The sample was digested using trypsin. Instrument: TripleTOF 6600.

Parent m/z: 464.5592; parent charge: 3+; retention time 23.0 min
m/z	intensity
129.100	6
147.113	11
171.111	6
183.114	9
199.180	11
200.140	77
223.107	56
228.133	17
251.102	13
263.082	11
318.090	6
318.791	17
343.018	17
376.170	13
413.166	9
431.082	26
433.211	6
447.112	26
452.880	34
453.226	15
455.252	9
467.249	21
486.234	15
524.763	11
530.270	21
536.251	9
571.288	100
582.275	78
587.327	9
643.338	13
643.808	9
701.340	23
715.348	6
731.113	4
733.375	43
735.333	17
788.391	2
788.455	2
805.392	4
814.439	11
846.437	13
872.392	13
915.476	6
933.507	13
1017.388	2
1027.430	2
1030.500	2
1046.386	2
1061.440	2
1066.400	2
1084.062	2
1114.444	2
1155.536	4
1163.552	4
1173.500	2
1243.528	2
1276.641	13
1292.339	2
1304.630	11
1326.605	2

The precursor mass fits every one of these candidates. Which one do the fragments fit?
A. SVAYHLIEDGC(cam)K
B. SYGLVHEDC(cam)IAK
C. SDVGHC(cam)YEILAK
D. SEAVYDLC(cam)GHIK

Option B, SYGLVHEDC(cam)IAK. Matching the b and y ions to the spectrum gives 3 for A, 8 for B, 3 for C and 2 for D.

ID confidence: confident, 99%
Peaks accounted for:
| m/z | ion |
|---|---|
| 147.11 | y1 |
| 735.33 | y6 |
| 872.39 | y7 |
| 486.23 | y8 2+ |
| 571.29 | y10 2+ |
| 1304.63 | y11 |
| 251.10 | b2 |
| 1061.44 | b9 |
| 129.10 | y1-H2O |
| 200.14 | y2-H2O |
| 643.81 | y11-H2O 2+ |
| 223.11 | a2 |